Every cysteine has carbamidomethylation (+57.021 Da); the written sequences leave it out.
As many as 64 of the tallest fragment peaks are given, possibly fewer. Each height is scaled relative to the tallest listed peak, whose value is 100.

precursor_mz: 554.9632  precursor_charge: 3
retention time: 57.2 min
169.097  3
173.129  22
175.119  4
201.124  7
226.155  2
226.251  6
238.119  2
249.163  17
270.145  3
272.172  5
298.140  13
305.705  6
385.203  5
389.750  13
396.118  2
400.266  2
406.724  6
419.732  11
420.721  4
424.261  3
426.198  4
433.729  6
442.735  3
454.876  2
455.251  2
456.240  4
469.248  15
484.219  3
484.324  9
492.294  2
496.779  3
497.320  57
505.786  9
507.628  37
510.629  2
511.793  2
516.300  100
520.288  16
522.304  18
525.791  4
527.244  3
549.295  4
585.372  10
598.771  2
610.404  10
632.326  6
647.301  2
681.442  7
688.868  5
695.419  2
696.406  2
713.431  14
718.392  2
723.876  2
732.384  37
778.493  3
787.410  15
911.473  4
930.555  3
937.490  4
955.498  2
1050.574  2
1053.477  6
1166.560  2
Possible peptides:
* RLSYPTS(+79.97)PALPKPR (99%)
Molecular formula: C72H120N21O22P; Calculated mass: 1661.8654 Da; Error: +1.4 ppm; Intensity explained: 34%; Backbone bonds with an ion: 9 of 13; Observed mass: 1661.868 Da
Marked peaks:
mz,ion
175.119,y1+
249.163,y4++
272.172,y2+
305.705,y5++
389.750,y7++
400.266,y3+
424.261,y8-H3PO4++
442.735,b8-H3PO4++
492.294,a4+
497.320,y4+
520.288,b4+
522.304,prec-H3PO4+++
527.244,b9++
610.404,y5+
681.442,y6+
718.392,b6+
778.493,y7+
787.410,b7-H3PO4+
955.498,b9-H3PO4+
1053.477,b9+
1166.560,b10+

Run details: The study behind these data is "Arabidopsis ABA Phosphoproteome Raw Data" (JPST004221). The sample was prepared from Arabidopsis thaliana. Sample conditions: strain: Col-0; genotype: wild type; material: shoot; treatment: abscisic acid (ABA); dose: 50 µM; time: 90 min; extract: phosphopeptide enrichment (HAMMOC). For digestion, trypsin was used. Peptides were fragmented with HCD and the spectra were recorded on Q Exactive.